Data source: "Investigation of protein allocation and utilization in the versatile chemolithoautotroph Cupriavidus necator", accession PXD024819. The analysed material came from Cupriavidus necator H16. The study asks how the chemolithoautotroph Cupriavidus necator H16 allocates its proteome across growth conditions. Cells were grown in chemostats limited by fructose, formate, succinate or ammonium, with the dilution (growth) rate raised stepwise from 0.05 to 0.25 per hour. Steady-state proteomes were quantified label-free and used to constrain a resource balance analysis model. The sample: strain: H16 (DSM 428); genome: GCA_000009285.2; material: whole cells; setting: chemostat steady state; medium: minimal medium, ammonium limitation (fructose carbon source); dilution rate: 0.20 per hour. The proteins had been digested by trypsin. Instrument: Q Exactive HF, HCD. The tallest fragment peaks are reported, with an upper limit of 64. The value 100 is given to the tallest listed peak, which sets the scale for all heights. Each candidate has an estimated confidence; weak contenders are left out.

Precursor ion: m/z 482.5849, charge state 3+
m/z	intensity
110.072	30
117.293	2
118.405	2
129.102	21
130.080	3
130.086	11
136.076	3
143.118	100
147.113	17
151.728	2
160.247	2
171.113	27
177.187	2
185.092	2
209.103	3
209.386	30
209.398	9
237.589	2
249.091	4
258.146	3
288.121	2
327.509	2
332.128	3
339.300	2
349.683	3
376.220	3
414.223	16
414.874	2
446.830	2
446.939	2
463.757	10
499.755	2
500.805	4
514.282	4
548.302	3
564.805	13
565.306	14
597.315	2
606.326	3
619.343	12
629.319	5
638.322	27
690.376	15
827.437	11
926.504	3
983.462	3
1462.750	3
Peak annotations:
a2: 143.118
Imm-H: 110.072
y12++: 638.322
b2: 171.113
y1-H2O: 129.102
y1: 147.113
y8++: 414.223
y7: 690.376
y11++ M+1: 565.306
y11++: 564.805
y6: 619.343
y8: 827.437
y1-NH3: 130.086
y9++: 463.757
y12-H2O++: 629.319
internal M[Oxidation]T: 249.091
y10++: 514.282
y12-CH4SO++: 606.326
y3: 376.220
internal HA: 209.103
y2-NH3: 258.146
y9: 926.504
y5: 548.302
Suggested sequence: GLM[Oxidation]TTVHAATATQK (99%)
PTMs: oxidation on M3
Theoretical neutral mass: 1444.7344 Da
Share of listed intensity explained: 79%
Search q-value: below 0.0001
Species: Cupriavidus necator
Precursor neutral mass: 1444.733 Da
Order taken from the database: G1-L2, T10-A11, T12-Q13